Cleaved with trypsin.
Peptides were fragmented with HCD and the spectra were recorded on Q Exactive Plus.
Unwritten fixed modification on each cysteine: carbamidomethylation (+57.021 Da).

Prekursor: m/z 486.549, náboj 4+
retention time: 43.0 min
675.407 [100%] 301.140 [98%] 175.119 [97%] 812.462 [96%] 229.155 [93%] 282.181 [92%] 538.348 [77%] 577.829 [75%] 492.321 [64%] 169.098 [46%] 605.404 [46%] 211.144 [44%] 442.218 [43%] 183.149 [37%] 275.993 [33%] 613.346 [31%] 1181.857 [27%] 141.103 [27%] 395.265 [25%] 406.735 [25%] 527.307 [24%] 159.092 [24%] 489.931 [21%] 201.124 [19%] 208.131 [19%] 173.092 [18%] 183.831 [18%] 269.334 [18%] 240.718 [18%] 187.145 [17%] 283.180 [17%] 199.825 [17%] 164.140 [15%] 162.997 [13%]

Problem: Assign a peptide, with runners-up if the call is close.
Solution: IPIPALLATAAVHHHLIR, 99%

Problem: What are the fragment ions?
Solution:
mz,ion
141.10,internal-PA-CO
169.10,internal-PA
173.09,internal-AT
175.12,y(1)
183.15,a(2)
211.14,b(2)
282.18,internal-IPA
395.27,internal-IPAL
406.74,y(6)^2+
492.32,b(5)
527.31,y(9)^2+
538.35,y(4)
577.83,y(10)^2+
605.40,b(6)
613.35,y(11)^2+
675.41,y(5)
812.46,y(6)

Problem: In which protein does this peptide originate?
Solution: Glutamate synthase [NADPH] large chain (LMG27198_20000, A0A9W6LRY4, Methylocystis echinoides), residues 661 to 678 (other genes whose proteins hold it: 2).

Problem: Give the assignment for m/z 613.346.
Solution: m/z 613.346 is labelled y(11)^2+, which refers to the last 11 residues (ATAAVHHHLIR), charge 2+.